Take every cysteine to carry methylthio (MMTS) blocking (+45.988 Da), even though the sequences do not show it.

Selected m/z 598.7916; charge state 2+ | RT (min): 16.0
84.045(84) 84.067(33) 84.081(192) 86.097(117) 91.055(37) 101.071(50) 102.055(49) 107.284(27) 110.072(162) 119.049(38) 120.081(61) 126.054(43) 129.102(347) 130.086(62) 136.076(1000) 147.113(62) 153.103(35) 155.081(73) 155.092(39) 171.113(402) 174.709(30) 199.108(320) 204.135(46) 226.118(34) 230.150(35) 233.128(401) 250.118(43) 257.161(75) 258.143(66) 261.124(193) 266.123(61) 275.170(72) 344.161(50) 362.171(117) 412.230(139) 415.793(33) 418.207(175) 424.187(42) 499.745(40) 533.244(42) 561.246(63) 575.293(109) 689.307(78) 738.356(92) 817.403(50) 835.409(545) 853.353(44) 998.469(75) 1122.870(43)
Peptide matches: {"TPYPYYHQK": "99%"}
Modified residues: none
Calculated mass: 1195.5662 Da
Precursor mass error: +2.0 ppm
Explained intensity: 84%
Bonds covered: 7 of 8
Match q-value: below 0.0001
Taxon: Diaphorina citri
Measured neutral mass: 1195.569 Da
Order taken from the database: T1-P2
Assignments:
ion	m/z
Q-NH3 immonium	84.045
K-NH3 immonium	84.081
Q immonium	101.071
H immonium	110.072
y(1)-H2O	129.102
y(1)-NH3	130.086
Y immonium	136.076
y(1)	147.113
a(2)	171.113
b(2)	199.108
int PY-CO	233.128
y(2)-H2O	257.161
y(2)-NH3	258.143
int PY	261.124
int HQ	266.123
y(2)	275.170
b(3)-H2O	344.161
b(3)	362.171
y(3)	412.230
y(6)++	418.207
int YPY	424.187
y(7)++	499.745
int PYYH	561.246
y(4)	575.293
int PYYHQ	689.307
y(5)	738.356
y(6)	835.409
y(7)	998.469

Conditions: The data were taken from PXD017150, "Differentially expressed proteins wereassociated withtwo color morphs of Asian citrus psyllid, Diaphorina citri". This one is from Diaphorina citri. Proteolysis: trypsin. The instrument was Q Exactive.